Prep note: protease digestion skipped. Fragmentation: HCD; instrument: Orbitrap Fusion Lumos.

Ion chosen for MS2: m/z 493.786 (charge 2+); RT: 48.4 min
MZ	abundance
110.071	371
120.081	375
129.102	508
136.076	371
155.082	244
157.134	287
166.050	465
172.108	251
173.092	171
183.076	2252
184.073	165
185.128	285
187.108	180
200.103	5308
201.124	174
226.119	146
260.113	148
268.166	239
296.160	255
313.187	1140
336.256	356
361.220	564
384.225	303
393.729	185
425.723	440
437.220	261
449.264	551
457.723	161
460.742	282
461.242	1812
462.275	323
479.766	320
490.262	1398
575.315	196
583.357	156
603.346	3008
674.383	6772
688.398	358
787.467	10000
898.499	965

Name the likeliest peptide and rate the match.
AQLAIERSV
Estimated confidence: confident

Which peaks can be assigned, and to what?
361.220: y3, 490.262: y4, 603.346: y5, 674.383: y6, 787.467: y7, 200.103: b2, 313.187: b3, 384.225: b4, 187.108: y2-H2O, 898.499: y8-NH3, 449.264: y8-H2O++, 183.076: b2-NH3, 296.160: b3-NH3, 172.108: a2, 157.134: internal LA-CO, 185.128: internal LA

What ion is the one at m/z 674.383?
The peak at m/z 674.383 is the ion y6, which here means the last 6 residues (AIERSV), charge 1+.

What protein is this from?
GTPase-activating protein and VPS9 domain-containing protein 1 (GAPVD1, Q14C86), residues 1313 to 1321.